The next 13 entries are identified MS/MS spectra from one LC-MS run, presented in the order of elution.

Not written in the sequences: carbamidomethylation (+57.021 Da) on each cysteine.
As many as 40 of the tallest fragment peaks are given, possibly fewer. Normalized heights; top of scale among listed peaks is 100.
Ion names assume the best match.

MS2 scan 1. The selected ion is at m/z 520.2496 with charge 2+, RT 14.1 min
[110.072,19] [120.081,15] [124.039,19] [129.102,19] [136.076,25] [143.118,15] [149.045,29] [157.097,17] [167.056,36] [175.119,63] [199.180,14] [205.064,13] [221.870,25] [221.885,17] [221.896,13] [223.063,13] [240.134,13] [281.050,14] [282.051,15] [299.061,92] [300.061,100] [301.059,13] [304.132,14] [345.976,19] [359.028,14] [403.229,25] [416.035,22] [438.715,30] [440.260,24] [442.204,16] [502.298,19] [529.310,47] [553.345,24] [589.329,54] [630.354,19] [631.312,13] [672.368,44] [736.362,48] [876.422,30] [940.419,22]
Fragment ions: 175.119 is y1 +R | 403.229 is y3 +LD | 502.298 is y4 +V | 589.329 is y5 +S | 736.362 is y6 +M[Oxidation] | 442.204 is y7(2+) +M[Oxidation] | 940.419 is y8 +G | 157.097 is b2 +VG | 304.132 is b3 +M[Oxidation] | 672.368 is y6-CH4SO | 876.422 is y8-CH4SO | 240.134 is b3-CH4SO | 129.102 is a2
Best candidate: VGM[Oxidation]M[Oxidation]SVLDR
Probability correct: 99%

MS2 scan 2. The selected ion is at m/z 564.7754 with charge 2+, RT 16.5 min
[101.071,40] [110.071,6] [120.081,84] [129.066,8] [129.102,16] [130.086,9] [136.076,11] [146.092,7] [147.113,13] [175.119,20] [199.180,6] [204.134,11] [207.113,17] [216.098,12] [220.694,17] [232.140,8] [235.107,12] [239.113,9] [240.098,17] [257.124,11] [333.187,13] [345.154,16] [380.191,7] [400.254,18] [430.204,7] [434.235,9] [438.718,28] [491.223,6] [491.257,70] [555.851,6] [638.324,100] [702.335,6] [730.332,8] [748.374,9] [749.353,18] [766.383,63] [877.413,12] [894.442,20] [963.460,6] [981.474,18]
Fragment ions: 175.119 is y1 +R | 232.140 is y2 +G | 333.187 is y3 +T | 434.235 is y4 +T | 491.257 is y5 +G | 638.324 is y6 +F | 766.383 is y7 +Q | 894.442 is y8 +Q | 981.474 is y9 +S | 235.107 is b2 +FS | 491.223 is b4 +QQ | 748.374 is y7-H2O | 749.353 is y7-NH3 | 877.413 is y8-NH3 | 438.718 is y8-H2O(2+) | 963.460 is y9-H2O | 345.154 is b3-H2O | 207.113 is a2 | 216.098 is int SQ | 257.124 is int QQ | 101.071 is immonium Q | 120.081 is immonium F
Best candidate: FSQQFGTTGR
Probability correct: 99%

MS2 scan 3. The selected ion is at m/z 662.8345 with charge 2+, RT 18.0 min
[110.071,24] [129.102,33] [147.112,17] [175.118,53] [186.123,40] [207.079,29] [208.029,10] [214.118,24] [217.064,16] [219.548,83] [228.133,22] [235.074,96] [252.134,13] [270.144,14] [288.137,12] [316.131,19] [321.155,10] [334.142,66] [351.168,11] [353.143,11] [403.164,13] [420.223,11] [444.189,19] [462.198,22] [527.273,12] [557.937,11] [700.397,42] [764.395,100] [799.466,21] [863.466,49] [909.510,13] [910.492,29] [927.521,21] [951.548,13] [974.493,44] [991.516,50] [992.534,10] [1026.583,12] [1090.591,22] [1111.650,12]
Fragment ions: 147.112 is y1 +K | 764.395 is y7 | 863.466 is y8 +V | 991.516 is y9 +Q | 1090.591 is y10 +V | 235.074 is b2 +M[Oxidation]S | 334.142 is b3 +V | 462.198 is b4 +Q | 129.102 is y1-H2O | 700.397 is y7-CH4SO | 799.466 is y8-CH4SO | 927.521 is y9-CH4SO | 974.493 is y9-NH3 | 217.064 is b2-H2O | 270.144 is b3-CH4SO | 316.131 is b3-H2O | 444.189 is b4-H2O | 207.079 is a2 | 228.133 is int VQ
Best candidate: M[Oxidation]SVQVGAQM[Oxidation]LTK
Probability correct: 90%

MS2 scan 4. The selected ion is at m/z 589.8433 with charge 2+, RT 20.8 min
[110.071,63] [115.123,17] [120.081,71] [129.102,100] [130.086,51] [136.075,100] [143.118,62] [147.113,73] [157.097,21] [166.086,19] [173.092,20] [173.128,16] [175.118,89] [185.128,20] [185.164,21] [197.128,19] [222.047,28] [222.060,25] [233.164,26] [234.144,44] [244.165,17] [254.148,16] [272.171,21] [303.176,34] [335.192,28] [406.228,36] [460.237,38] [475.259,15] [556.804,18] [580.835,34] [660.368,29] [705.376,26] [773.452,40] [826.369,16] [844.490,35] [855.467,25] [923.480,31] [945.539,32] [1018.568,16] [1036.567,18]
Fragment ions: 147.113 is y1 +K | 234.144 is y2 +S | 335.192 is y3 +T | 406.228 is y4 +A | 660.368 is b6 | 773.452 is b7 +I | 844.490 is b8 +A | 945.539 is b9 +T | 129.102 is y1-H2O | 130.086 is y1-NH3 | 580.835 is p-H2O(2+) | 120.081 is immonium F
Best candidate: KLFAEAIATSK
Probability correct: 99%

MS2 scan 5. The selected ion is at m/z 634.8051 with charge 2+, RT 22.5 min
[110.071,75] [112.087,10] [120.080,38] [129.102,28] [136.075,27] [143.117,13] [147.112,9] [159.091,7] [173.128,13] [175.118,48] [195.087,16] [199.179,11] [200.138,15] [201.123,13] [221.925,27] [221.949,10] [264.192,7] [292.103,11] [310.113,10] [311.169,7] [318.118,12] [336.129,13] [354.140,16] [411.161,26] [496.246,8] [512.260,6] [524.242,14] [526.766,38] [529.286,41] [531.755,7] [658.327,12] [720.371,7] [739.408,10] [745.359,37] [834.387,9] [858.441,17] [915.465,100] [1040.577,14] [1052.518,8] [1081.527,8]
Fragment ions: 175.118 is y1 +R | 529.286 is y4 +PAW | 658.327 is y5 +E | 745.359 is y6 +S | 858.441 is y7 +L | 915.465 is y8 +G | 1052.518 is y9 +H | 526.766 is y9(2+) | 354.140 is b3 +DTH | 411.161 is b4 +G | 524.242 is b5 +L | 512.260 is y4-NH3 | 336.129 is b3-H2O | 496.246 is a5 | 173.128 is int LS-CO | 195.087 is int HG | 201.123 is int LS | 110.071 is immonium H | 112.087 is immonium R-NH3 | 159.091 is immonium W
Best candidate: DTHGLSEPAWR
Probability correct: 99%

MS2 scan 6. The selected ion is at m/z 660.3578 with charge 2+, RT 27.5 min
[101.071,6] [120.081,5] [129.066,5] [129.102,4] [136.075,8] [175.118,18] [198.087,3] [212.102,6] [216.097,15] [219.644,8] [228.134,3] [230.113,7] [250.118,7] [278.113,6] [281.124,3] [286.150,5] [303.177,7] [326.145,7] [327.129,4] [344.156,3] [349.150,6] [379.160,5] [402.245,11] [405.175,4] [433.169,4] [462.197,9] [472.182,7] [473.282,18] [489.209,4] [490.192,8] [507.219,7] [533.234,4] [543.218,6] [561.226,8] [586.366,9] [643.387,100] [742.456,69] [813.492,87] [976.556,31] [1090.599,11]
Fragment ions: 175.118 is y1 +R | 303.177 is y2 +Q | 402.245 is y3 +V | 473.282 is y4 +A | 586.366 is y5 +L | 643.387 is y6 +G | 742.456 is y7 +V | 813.492 is y8 +A | 976.556 is y9 +Y | 1090.599 is y10 +N | 129.066 is b2 +GA | 230.113 is b3 +T | 344.156 is b4 +N | 507.219 is b5 +Y | 286.150 is y2-NH3 | 212.102 is b3-H2O | 326.145 is b4-H2O | 327.129 is b4-NH3 | 489.209 is b5-H2O | 490.192 is b5-NH3 | 561.226 is b6-NH3 | 101.071 is a2 | 198.087 is int TN-H2O | 216.097 is int TN | 228.134 is int VQ | 250.118 is int NY-CO | 278.113 is int NY | 349.150 is int NYA | 379.160 is int TNY | 136.075 is immonium Y
Best candidate: GATNYAVGLAVQR
Probability correct: 99%

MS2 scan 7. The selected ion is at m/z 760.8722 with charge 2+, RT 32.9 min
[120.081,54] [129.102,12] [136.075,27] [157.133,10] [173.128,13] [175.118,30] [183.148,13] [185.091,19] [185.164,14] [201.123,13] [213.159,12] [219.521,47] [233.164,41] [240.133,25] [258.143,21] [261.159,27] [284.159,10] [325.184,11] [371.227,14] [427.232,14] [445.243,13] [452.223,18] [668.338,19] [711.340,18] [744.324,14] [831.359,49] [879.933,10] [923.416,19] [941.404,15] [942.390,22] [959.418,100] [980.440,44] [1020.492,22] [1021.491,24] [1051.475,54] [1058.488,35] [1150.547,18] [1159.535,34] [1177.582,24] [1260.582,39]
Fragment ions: 175.118 is y1 +R | 452.223 is y4 +YGG | 744.324 is y6 +YE | 831.359 is y7 +S | 959.418 is y8 +Q | 1058.488 is y9 +V | 1159.535 is y10 +T | 1260.582 is y11 +T | 261.159 is b2 +LF | 941.404 is y8-H2O | 942.390 is y8-NH3 | 445.243 is b4-H2O | 233.164 is a2 | 173.128 is int TV-CO | 201.123 is int TV | 120.081 is immonium F | 136.075 is immonium Y
Best candidate: LFTTVQSYEYGGR
Probability correct: 99%

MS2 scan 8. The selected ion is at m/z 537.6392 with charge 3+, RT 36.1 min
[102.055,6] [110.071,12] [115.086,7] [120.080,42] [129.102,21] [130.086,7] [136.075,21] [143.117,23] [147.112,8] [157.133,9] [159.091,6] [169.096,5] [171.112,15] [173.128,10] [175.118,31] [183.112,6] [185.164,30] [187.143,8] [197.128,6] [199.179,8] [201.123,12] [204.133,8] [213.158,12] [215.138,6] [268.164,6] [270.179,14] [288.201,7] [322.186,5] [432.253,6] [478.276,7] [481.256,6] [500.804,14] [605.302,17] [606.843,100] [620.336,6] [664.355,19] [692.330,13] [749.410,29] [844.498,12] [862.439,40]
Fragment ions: 175.118 is y1 +R | 478.276 is y4 +FVG | 844.498 is y8 | 500.804 is y9(2+) +R | 606.843 is y11(2+) +PD | 664.355 is y12(2+) +D | 749.410 is y14(2+) +GI | 171.112 is b2 +LG | 143.117 is a2 | 169.096 is int PA | 268.164 is int PAV | 270.179 is int AVV | 120.080 is immonium F
Best candidate: LGIDPDRPAVVFVGR
Probability correct: 99%

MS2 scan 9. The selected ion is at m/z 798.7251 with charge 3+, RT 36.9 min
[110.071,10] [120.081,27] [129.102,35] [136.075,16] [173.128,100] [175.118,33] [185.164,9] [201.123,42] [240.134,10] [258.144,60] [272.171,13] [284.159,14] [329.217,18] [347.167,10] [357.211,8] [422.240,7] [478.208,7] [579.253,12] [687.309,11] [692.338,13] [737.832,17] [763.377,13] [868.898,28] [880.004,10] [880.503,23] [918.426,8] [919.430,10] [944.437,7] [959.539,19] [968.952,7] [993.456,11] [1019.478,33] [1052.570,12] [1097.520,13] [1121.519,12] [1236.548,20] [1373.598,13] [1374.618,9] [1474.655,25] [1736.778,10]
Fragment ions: 175.118 is y1 +R | 347.167 is y3 +GD | 478.208 is y4 +M | 579.253 is y5 +T | 692.338 is y6 +L | 763.377 is y7 +A | 993.456 is y9 +TE | 1121.519 is y10 +Q | 1236.548 is y11 +D | 1373.598 is y12 +H | 687.309 is y12(2+) | 1474.655 is y13 +T | 737.832 is y13(2+) | 1736.778 is y15 +YV | 868.898 is y15(2+) | 918.426 is y16(2+) +V | 968.952 is y17(2+) +T | 1019.478 is y18(2+) +T | 1097.520 is y20(2+) +GV | 201.123 is b2 +SL | 258.144 is b3 +G | 357.211 is b4 +V | 240.134 is b3-H2O | 173.128 is a2 | 329.217 is a4 | 110.071 is immonium H | 136.075 is immonium Y
Best candidate: SLGVTTVYVTHDQTEALTMGDR
Probability correct: 99%

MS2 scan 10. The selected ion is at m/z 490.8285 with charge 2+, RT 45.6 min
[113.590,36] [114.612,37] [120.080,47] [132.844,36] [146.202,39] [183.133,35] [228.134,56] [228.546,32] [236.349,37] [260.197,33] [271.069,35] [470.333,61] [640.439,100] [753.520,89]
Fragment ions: 260.197 is y2 +IK | 470.333 is y4 +PL | 640.439 is y6 +GL | 753.520 is y7 +L | 228.134 is b3 +GGI
Best candidate: GGILGLPLIK
Probability correct: 90%

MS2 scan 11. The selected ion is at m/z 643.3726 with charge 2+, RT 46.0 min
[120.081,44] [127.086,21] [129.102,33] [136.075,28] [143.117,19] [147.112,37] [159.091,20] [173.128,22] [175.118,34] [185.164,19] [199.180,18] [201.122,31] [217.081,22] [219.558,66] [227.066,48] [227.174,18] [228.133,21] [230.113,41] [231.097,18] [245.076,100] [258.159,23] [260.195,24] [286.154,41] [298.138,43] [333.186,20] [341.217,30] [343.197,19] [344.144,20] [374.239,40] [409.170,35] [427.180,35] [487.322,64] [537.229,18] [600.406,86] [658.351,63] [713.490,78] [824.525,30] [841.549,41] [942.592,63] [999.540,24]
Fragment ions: 147.112 is y1 +K | 260.195 is y2 +I | 374.239 is y3 +N | 487.322 is y4 +L | 600.406 is y5 +I | 713.490 is y6 +I | 841.549 is y7 +Q | 942.592 is y8 +T | 245.076 is b2 +ED | 344.144 is b3 +V | 129.102 is y1-H2O | 824.525 is y7-NH3 | 227.066 is b2-H2O | 427.180 is b4-H2O | 217.081 is a2 | 173.128 is int VT-CO | 199.180 is int II-CO | 201.122 is int VT | 227.174 is int II | 228.133 is int LN | 230.113 is int TQ | 341.217 is int ILN | 343.197 is int TQI
Best candidate: EDVTQIILNIK
Probability correct: 99%

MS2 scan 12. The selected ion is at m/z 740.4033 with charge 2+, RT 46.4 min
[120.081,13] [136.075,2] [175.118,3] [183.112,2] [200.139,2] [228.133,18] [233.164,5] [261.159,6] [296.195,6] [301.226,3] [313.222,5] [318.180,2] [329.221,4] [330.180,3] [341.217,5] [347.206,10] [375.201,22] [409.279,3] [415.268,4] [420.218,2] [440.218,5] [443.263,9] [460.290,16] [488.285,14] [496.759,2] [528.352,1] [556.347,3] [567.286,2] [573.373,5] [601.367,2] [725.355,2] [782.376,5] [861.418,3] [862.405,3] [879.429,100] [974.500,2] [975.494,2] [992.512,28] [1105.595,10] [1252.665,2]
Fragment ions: 175.118 is y1 +R | 420.218 is y4 +GTS | 567.286 is y5 +F | 725.355 is y7 +SA | 782.376 is y8 +G | 879.429 is y9 +P | 440.218 is y9(2+) | 992.512 is y10 +L | 496.759 is y10(2+) | 1105.595 is y11 +I | 1252.665 is y12 +F | 228.133 is b3 +GGL | 375.201 is b4 +F | 488.285 is b5 +I | 601.367 is b6 +L | 861.418 is y9-H2O | 862.405 is y9-NH3 | 974.500 is y10-H2O | 975.494 is y10-NH3 | 200.139 is a3 | 347.206 is a4 | 460.290 is a5 | 573.373 is a6 | 233.164 is int LF-CO | 261.159 is int LF | 318.180 is int GLF | 120.081 is immonium F
Best candidate: GGLFILPGSAFGTSR
Probability correct: 99%

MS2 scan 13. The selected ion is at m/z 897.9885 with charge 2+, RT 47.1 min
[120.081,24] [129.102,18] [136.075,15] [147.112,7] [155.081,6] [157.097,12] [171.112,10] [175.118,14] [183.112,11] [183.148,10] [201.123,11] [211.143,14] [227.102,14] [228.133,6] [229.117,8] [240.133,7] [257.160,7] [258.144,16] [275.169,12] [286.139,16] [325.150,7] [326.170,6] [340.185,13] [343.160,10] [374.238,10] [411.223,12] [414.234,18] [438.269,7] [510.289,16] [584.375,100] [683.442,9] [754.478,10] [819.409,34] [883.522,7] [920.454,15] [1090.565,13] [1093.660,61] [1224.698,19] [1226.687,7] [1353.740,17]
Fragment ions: 147.112 is y1 +K | 275.169 is y2 +Q | 374.238 is y3 +V | 584.375 is y5 +PL | 683.442 is y6 +V | 754.478 is y7 +A | 883.522 is y8 +E | 1093.660 is y10 +PL | 1224.698 is y11 +M | 1353.740 is y12 +E | 286.139 is b3 +GDL | 343.160 is b4 +G | 129.102 is y1-H2O | 257.160 is y2-H2O | 325.150 is b4-H2O | 258.144 is a3 | 157.097 is int GV | 171.112 is int LG | 183.148 is int PL-CO | 201.123 is int DL-CO | 211.143 is int PL | 228.133 is int VQ | 229.117 is int DL | 340.185 is int PLE | 411.223 is int PLEA | 438.269 is int PLVQ | 510.289 is int PLEAV
Best candidate: GDLGVEMPLEAVPLVQK
Probability correct: 99%

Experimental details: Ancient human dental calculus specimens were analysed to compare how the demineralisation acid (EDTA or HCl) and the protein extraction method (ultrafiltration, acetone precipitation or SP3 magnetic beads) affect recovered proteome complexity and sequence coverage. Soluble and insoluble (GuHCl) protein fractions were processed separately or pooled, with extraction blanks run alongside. Sample conditions: organism: Homo sapiens; material: ancient dental calculus; protein fraction: insoluble (GuHCl). Proteins were cut into peptides with trypsin.